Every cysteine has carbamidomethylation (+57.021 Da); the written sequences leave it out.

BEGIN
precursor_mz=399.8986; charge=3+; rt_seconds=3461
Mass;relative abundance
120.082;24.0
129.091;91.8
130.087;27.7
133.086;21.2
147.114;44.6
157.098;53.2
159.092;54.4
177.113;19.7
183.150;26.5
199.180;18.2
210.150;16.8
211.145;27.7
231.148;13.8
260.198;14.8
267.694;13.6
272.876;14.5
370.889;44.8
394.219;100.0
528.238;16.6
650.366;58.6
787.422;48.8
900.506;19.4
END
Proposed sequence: SPLIHGFWLK
Confidence in the match: very strong, 99%
Calculated mass: 1196.6706 Da | Source protein: Shikimate dehydrogenase (NADP(+)) (aroE, Q57AI9) | Neutral mass: 1196.674 Da
What each peak is:
| m/z | ion |
|---|---|
| 394.219 | y(6)^2 |
| 650.366 | y(5) |
| 159.092 | W immonium |
| 157.098 | a(2) |
| 787.422 | y(6) |
| 370.889 | y(9)^3 |
| 147.114 | y(1) |
| 130.087 | y(1)-NH3 |
| 211.145 | int. PL |
| 183.150 | int. PL-CO |
| 120.082 | F immonium |
| 900.506 | y(7) |
| 528.238 | int. HGFW |
| 260.198 | y(2) |

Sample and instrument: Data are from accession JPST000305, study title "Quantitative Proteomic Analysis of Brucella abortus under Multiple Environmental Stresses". Material from Brucella abortus was analysed. Brucella abortus was exposed for 3 h to seven single stresses (serum, nutrient starvation, acid/heat/salt/osmotic, peroxide/nitric oxide, oxygen deficiency, iron limitation, polymyxin B) and a combined multi-stress, then compared with a control grown in tryptic soy broth. Label-free proteomics quantified the proteome changes, with two biological and two technical replicates per condition. Experimental condition: strain: 104-M; material: cells. Proteolysis was carried out with trypsin. Mass spectrometer used: Q Exactive.